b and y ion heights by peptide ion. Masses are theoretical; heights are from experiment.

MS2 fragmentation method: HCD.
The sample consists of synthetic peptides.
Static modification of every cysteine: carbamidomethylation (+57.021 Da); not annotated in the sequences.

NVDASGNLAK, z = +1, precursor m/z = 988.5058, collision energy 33
147.113:21 y1
214.119:48 b2
218.150:14 y2
329.146:42 b3
331.234:28 y3
400.183:30 b4
445.277:44 y4
487.215:19 b5
502.298:63 y5
589.330:72 y6
658.279:46 b7
660.367:100 y7
771.363:76 b8
775.394:52 y8

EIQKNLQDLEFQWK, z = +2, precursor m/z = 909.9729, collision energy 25
333.192:60 y2
371.193:21 b3
461.251:14 y3
608.319:65 y4
613.330:11 b5
724.880:55 y11++
726.414:12 b6
737.362:21 y5
788.910:61 y12++
845.452:19 y13++
850.446:46 y6
965.473:39 y7
969.500:18 b8
1093.531:54 y8
1206.615:45 y9
1211.627:21 b10
1320.658:100 y10
1448.753:33 y11
1486.754:39 b12

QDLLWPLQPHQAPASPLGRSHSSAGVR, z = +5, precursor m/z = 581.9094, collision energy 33
175.119:11 y1
244.093:39 b2
288.659:1 y6++
331.209:4 y3
357.177:47 b3
400.704:1 y8++
402.246:9 y4
408.558:41 y12+++
437.569:11 y13+++
470.261:11 b4
478.755:1 y9++
489.278:10 y5
493.599:19 y15+++
507.265:28 y10++
517.278:3 y16+++
563.807:44 y11++
576.310:8 y6
605.650:16 y18+++
612.334:100 y12++
638.001:25 y19+++
655.850:34 y13++
656.340:24 b5
680.688:4 y20+++
691.368:16 y14++
713.369:3 y7
714.375:2 b12++
718.382:8 y21+++
739.895:81 y15++
750.733:39 y22+++
775.413:32 y16++
800.401:3 y8
812.760:3 y23+++
839.443:20 y17++
907.972:5 y18++
956.498:27 y19++
956.502:27 y9
1126.608:2 y11

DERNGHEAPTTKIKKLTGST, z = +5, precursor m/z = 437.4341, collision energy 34
120.066:70 y1
201.093:2 b3++
207.098:3 y2
245.077:2 b2
258.114:1 b4++
280.119:2 b7+++
286.625:1 b5++
303.798:1 b8+++
355.154:52 b6++
401.178:2 b3
419.676:86 b7++
455.194:100 b8++
478.251:3 y5
483.908:2 b13+++
503.720:4 b9++
515.221:2 b4
526.606:2 b14+++
538.837:1 y10++
554.244:7 b10++
572.242:8 b5
604.768:2 b11++
668.816:2 b12++
709.301:7 b6
725.358:1 b13++
838.344:6 b7
909.381:10 b8

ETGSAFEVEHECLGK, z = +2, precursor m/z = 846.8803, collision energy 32
147.113:17 y1
204.134:67 y2
231.098:19 b2
288.119:11 b3
317.218:25 y3
375.151:11 b4
446.188:15 b5
477.249:50 y4
486.234:6 y8++
550.756:10 y9++
593.257:4 b6
606.292:48 y5
624.290:43 y10++
659.808:24 y11++
703.324:19 y12++
722.299:6 b7
731.835:33 y13++
743.350:87 y6
782.359:17 y14++
872.393:88 y7
971.461:93 y8
1087.469:10 b10
1100.504:80 y9
1216.512:7 b11
1247.573:100 y10
1318.610:36 y11
1376.542:11 b12
1405.642:11 y12
1462.663:23 y13
1489.626:4 b13

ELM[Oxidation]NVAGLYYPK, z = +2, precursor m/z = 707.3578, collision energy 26
147.113:3 y1
243.134:4 b2
244.166:44 y2
390.169:6 b3
407.229:20 y3
504.212:4 b4
570.292:11 y4
586.294:15 y10++
603.281:10 b5
642.836:2 y11++
674.318:2 b6
683.376:4 y5
731.339:1 b7
740.398:38 y6
811.435:100 y7
844.423:2 b8
910.503:13 y8
1007.487:3 b9
1024.546:26 y9
1170.550:2 b10
1171.582:9 y10

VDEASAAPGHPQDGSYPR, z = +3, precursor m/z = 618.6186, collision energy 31
175.119:4 y1
215.103:36 b2
272.172:4 y2
344.145:23 b3
415.182:6 b4
460.217:8 y8++
528.747:10 y9++
557.257:4 y10++
573.251:2 b6
579.289:10 y5
605.784:100 y11++
641.302:39 y12++
676.821:27 y13++
694.315:3 y6
720.337:56 y14++
741.341:3 b8
755.855:25 y15++
820.377:12 y16++
822.374:4 y7
877.890:11 y17++
919.427:42 y8
1056.486:3 y9
1113.507:2 y10
1210.560:12 y11

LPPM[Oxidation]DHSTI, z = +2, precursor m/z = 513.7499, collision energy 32
132.102:10 y1
211.144:37 b2
233.150:15 y2
320.182:4 y3
408.681:11 y7++
448.203:19 b8++
457.208:97 y8++
572.267:4 y5
719.303:4 y6
816.356:100 y7
913.408:17 y8